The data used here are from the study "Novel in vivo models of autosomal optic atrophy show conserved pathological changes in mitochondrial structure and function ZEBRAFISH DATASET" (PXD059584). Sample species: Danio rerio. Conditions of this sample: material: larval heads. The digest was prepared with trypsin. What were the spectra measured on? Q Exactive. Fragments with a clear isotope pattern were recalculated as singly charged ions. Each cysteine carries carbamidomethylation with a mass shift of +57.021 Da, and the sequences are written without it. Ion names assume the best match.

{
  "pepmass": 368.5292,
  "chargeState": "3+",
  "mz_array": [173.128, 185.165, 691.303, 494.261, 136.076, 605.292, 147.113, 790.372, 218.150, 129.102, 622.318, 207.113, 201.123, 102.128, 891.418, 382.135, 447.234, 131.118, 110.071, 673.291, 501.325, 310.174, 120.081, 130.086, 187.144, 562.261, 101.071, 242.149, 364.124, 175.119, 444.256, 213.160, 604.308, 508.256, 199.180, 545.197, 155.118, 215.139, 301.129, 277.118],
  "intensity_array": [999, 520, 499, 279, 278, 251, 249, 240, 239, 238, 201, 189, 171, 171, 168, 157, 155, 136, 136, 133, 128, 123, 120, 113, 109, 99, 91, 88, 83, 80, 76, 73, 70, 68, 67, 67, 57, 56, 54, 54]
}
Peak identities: y1 +K at 147.11, y2 +Y at 310.17, y3 +H at 447.23, y4 +D at 562.26, y5 +E at 691.30, y6 +V at 790.37, y7 +T at 891.42, b2 +VI at 213.16, y1-18 at 129.10, y1-17 at 130.09, y5-18 at 673.29, a2 at 185.17, EDH-18 internal at 364.12, EDH internal at 382.14, EDHY internal at 545.20, imm. H at 110.07, imm. Y at 136.08
Top candidate: VITVEDHYK [confident, 99%]
Modified residues: none
Molecular formula: C50H78N12O16
Calculated monoisotopic mass: 1102.5659 Da
Precursor mass error: -0.1 ppm
Bond coverage: 7 of 8
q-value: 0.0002
Source protein: transketolase (tktb, Q6PHI8)
Organism: Danio rerio
Residues the ladder does not order: V1-I2